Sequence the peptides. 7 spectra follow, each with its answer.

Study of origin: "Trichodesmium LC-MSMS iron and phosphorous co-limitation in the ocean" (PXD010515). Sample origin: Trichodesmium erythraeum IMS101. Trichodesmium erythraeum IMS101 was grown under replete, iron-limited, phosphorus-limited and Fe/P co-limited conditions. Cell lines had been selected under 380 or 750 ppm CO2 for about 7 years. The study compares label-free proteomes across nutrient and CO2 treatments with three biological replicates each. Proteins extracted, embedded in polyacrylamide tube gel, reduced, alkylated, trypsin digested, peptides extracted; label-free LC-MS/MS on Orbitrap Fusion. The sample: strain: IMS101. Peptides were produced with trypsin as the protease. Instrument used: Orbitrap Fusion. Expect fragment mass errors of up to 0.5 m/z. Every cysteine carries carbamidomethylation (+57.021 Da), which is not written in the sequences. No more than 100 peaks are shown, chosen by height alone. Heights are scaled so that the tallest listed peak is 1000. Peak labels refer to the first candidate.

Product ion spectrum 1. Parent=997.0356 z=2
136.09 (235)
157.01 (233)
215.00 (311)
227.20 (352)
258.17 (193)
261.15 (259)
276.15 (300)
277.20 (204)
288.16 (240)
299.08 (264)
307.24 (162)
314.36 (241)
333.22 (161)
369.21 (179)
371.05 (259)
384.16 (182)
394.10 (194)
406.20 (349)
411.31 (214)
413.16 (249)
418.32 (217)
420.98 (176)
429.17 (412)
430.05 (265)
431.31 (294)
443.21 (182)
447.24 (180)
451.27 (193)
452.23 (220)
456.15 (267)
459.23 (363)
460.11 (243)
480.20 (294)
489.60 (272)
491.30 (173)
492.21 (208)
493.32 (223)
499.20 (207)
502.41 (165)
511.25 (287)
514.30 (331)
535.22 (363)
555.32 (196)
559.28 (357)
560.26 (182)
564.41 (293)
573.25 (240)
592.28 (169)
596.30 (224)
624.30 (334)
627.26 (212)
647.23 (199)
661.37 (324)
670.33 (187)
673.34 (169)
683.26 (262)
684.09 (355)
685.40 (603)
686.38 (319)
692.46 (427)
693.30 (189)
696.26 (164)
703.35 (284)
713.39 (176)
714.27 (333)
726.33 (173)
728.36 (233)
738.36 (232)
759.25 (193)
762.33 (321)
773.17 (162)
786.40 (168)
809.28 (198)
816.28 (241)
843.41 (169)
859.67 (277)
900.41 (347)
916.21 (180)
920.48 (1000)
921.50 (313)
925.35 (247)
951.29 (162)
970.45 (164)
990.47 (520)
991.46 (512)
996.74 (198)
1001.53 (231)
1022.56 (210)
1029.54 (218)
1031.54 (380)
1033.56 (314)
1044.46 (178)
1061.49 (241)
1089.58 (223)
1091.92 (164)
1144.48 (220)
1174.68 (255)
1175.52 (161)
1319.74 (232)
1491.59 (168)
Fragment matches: b2 at 227.20 | y2-NH3 at 261.15 | b4 at 502.41 | y5 at 535.22 | b5 at 559.28 | y12++ at 661.37 | y9 at 990.47 | y10-NH3 at 1044.46 | y10 at 1061.49 | y11 at 1174.68 | y11 13C at 1175.52 | y14 at 1491.59
Peptide matches: {"LLFQGLFLAPQMVGEAMK": "90%"}

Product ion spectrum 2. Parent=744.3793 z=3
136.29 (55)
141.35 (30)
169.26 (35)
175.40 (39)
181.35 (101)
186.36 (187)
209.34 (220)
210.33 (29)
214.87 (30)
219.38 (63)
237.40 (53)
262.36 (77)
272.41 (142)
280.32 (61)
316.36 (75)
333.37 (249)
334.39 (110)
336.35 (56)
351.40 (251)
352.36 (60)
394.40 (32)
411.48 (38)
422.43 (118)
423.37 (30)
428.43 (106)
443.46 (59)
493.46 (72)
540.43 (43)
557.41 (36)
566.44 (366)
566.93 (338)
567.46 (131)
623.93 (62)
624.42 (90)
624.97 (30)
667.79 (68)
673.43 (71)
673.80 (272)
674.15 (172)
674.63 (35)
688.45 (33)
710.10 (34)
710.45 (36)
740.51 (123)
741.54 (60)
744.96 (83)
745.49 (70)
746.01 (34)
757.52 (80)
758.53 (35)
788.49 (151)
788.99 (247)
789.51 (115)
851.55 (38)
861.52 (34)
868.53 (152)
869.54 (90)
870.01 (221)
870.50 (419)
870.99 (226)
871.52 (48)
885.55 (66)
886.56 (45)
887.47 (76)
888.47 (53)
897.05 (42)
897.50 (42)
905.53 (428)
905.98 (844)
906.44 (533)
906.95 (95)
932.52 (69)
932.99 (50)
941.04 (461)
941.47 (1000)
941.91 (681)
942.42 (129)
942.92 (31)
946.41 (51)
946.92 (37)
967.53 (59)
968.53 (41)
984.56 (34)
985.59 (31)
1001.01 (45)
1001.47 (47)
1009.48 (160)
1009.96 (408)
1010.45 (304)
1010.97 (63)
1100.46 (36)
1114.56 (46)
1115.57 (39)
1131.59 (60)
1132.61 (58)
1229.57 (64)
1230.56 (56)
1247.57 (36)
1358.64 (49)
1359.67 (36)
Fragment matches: y2 at 272.41 | b3 at 351.40 | b3 13C at 352.36 | b4 at 422.43 | b4 13C at 423.37 | y3 at 428.43 | y9++ at 566.44 | y10++ at 623.93 | b12++ at 673.80 | y11++ at 688.45 | y6-NH3 at 740.51 | y6-NH3 13C at 741.54 | y6 at 757.52 | y6 13C at 758.53 | y13++ at 788.49 | y7-NH3 at 868.53 | y7-NH3 13C at 869.54 | y14++ at 870.01 | y7 at 885.55 | y7 13C at 886.56 | y15++ at 905.53 | y16++ at 941.47 | y8 at 984.56 | y17++ at 1009.96 | b10 at 1100.46 | y9 at 1131.59 | b11 at 1247.57
Peptide matches: {"NVHAAYSLEDFVQSLERPR": "99%"}

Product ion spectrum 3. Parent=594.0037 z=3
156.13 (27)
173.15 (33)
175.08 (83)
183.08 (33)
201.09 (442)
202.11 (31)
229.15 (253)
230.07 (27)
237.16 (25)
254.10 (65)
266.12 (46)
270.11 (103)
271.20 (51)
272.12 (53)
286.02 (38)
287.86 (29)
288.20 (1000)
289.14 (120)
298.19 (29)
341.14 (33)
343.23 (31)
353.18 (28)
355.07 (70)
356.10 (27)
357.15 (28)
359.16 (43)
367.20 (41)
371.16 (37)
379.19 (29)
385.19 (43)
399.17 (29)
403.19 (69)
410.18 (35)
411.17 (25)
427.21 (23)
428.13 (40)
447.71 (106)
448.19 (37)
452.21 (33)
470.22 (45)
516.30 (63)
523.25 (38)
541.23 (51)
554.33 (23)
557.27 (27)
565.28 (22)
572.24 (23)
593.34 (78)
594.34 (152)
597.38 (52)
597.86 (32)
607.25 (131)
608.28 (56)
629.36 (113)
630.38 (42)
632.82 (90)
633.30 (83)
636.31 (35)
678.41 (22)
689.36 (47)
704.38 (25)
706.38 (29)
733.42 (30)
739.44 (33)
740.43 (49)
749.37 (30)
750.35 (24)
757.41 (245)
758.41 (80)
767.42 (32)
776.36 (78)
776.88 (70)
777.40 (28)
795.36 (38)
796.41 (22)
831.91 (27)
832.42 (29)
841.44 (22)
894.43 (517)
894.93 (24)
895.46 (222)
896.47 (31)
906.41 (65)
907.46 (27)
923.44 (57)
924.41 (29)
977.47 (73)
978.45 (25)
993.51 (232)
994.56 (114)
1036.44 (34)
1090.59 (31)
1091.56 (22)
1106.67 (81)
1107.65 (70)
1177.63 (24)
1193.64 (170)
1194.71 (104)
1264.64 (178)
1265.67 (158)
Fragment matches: y1 at 175.08 | a2 at 201.09 | b2 at 229.15 | y2-H2O at 270.11 | y2 at 288.20 | y7++ at 447.71 | y10++ at 597.38 | y5 at 629.36 | y5 13C at 630.38 | b12++ or y11++ at 632.82 | y6-H2O at 739.44 | y6-NH3 at 740.43 | y6 at 757.41 | y6 13C at 758.41 | y14++ at 776.36 | y7 at 894.43 | y8 at 993.51 | y8 13C at 994.56 | y9 at 1106.67 | y9 13C at 1107.65 | y10 at 1193.64 | y10 13C at 1194.71 | b12 or y11 at 1264.64
Peptide matches: {"VESSIASLVHQIIDIR": "99%"}

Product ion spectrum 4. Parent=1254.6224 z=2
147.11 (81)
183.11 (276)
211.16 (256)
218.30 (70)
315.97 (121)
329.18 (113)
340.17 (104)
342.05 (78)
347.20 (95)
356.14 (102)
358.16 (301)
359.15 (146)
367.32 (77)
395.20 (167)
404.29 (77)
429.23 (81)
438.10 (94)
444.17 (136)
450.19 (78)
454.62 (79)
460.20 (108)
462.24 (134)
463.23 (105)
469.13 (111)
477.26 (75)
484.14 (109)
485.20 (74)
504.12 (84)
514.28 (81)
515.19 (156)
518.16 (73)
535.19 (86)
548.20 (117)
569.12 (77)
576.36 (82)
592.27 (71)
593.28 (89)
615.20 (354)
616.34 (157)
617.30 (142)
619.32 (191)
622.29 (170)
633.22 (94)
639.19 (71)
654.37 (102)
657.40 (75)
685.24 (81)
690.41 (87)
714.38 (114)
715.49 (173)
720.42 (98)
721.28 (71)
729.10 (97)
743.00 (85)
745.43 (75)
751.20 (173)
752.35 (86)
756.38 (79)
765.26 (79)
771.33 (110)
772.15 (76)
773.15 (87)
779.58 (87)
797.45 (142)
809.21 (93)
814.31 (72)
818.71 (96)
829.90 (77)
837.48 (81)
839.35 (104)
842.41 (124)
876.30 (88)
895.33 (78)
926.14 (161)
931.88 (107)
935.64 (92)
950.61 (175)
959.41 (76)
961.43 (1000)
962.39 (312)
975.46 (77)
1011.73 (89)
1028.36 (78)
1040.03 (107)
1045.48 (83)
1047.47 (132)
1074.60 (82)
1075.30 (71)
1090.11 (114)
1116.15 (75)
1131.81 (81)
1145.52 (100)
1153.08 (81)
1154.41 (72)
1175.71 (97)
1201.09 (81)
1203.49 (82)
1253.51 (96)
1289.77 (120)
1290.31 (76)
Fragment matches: y1 at 147.11 | y3-H2O at 329.18 | y3 at 347.20 | a4 at 367.32 | b4 at 395.20 | y4 at 462.24 | a5 at 514.28 | y5 at 622.29 | y6 at 751.20 | y6 13C at 752.35 | y8 at 961.43 | y8 13C at 962.39 | b9 at 975.46 | y9 at 1074.60 | y10 at 1145.52
Peptide matches: {"IAPIFFNTAEDSGALPIECDVTK": "99%"}

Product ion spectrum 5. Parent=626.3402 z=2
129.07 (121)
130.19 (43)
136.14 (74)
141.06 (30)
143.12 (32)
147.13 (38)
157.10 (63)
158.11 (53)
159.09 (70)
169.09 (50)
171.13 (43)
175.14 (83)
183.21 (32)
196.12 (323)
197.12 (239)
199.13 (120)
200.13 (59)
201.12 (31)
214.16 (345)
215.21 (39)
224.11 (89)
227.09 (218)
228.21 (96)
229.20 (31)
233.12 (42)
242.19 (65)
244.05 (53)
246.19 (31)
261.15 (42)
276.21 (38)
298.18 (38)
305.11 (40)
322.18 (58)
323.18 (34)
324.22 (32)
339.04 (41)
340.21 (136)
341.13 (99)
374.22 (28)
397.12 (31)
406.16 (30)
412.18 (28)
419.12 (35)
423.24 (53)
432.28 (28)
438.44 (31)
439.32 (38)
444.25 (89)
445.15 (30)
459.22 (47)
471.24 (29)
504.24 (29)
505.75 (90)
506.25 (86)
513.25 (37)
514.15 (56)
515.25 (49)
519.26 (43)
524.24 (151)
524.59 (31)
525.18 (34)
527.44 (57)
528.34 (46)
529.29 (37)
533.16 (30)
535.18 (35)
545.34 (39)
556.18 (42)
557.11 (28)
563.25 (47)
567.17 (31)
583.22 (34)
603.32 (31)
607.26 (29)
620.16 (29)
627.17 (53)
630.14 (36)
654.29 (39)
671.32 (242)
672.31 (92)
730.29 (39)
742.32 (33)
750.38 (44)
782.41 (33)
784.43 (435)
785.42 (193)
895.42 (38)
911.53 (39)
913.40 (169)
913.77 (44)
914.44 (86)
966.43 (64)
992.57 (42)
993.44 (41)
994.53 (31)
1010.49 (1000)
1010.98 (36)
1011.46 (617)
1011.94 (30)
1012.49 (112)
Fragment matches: y1-H2O at 157.10 | y1 at 175.14 | a2 at 214.16 | b2-H2O at 224.11 | b2 at 242.19 | y2-NH3 at 305.11 | y3-NH3 at 406.16 | y3 at 423.24 | y8++ at 505.75 | y4 at 524.24 | b5-H2O at 563.25 | y5-NH3 at 654.29 | y5 at 671.32 | y5 13C at 672.31 | y6 at 784.43 | y6 13C at 785.42 | y7-H2O at 895.42 | y7 at 913.40 | y8-H2O at 992.57 | y8 at 1010.49
Peptide matches: {"QLPELFTTFR": "99%"}

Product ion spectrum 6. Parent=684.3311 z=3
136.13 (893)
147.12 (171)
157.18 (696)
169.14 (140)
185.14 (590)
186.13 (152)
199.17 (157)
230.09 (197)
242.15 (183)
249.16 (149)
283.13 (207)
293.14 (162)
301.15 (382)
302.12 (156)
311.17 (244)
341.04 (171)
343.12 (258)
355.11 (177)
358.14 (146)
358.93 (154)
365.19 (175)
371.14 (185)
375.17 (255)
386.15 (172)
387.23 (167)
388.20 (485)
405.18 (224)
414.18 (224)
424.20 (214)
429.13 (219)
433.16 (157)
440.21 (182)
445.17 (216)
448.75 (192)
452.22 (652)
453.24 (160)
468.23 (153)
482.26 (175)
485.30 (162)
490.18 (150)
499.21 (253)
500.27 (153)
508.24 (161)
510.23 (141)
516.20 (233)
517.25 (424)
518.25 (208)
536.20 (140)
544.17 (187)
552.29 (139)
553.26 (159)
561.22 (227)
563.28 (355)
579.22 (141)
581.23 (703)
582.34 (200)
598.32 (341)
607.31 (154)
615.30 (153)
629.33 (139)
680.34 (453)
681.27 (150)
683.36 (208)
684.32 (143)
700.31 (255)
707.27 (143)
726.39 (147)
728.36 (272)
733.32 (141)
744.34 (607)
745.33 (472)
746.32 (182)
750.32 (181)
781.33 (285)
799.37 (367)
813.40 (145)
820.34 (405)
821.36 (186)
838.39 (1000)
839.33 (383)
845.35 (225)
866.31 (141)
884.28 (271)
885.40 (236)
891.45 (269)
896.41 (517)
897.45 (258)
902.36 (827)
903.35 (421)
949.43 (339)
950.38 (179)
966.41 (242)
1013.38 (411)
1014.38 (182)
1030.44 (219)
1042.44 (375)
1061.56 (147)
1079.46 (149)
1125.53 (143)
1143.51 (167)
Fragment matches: imm(Y) at 136.13 | y1 at 147.12 | a2 at 157.18 | b2 at 185.14 | y3 at 365.19 | b4 at 371.14 | y4 at 452.22 | y4 13C at 453.24 | b5-NH3 at 468.23 | b5 at 485.30 | y9++ at 516.20 | y5 at 581.23 | y5 13C at 582.34 | b6 at 598.32 | b7-NH3 at 728.36 | y6 at 744.34 | y7 at 845.35 | b8-NH3 at 891.45 | y8 at 902.36 | y8 13C at 903.35 | y9 at 1030.44 | y10 at 1143.51
Peptide matches: {"ALADNLFYLQGTYESM[+15.9949]AK": "99%"}

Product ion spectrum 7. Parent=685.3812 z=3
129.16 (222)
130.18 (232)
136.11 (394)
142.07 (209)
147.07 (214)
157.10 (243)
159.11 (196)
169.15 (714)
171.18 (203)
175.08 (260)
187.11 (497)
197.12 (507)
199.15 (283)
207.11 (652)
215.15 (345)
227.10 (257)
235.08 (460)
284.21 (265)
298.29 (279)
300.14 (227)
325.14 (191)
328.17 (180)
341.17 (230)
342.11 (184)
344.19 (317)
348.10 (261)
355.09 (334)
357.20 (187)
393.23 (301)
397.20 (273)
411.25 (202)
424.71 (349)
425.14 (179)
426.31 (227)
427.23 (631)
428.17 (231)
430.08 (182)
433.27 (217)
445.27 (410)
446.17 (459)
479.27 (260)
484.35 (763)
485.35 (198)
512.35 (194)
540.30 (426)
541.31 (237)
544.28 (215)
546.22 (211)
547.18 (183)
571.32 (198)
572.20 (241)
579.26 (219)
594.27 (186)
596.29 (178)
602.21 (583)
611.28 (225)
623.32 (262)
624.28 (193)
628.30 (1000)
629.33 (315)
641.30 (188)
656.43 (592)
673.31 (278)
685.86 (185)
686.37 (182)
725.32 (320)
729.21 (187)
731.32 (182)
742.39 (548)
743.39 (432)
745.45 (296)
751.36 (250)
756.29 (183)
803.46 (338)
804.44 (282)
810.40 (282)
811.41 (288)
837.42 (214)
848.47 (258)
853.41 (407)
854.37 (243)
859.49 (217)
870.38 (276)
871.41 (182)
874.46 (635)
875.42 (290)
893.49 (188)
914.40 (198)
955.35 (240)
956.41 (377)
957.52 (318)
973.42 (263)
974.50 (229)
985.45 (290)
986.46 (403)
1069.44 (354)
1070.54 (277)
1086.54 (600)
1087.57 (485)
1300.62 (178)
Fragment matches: y1-H2O at 157.10 | y1 at 175.08 | a2 at 187.11 | b2-H2O at 197.12 | b2 at 215.15 | a3 at 284.21 | b4-H2O at 393.23 | b4 at 411.25 | y4 at 484.35 | y4 13C at 485.35 | y10++ at 544.28 | y5 at 571.32 | y6 at 628.30 | y6 13C at 629.33 | y7 at 742.39 | b8-H2O at 837.42 | y8 at 870.38 | y8 13C at 871.41 | y9 at 985.45 | y10 at 1086.54 | y10 13C at 1087.57 | y12 at 1300.62
Peptide matches: {"LTPVPVFTITDQNGSPLVR": "99%"}